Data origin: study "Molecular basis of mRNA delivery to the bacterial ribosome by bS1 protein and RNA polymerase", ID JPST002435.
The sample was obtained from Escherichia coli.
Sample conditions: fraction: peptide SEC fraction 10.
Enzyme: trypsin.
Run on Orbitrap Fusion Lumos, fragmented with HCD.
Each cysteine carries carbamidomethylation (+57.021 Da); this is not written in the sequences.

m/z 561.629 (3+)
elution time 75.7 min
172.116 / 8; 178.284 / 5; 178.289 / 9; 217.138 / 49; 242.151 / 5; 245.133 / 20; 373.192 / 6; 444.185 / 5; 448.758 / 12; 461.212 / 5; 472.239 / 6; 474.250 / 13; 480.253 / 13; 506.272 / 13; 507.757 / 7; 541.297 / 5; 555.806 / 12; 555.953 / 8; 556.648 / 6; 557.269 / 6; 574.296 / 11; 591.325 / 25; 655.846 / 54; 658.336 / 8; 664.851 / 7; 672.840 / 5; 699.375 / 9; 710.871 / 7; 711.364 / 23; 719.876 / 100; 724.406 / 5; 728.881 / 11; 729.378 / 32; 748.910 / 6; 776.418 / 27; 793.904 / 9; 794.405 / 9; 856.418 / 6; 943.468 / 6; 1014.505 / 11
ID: not identified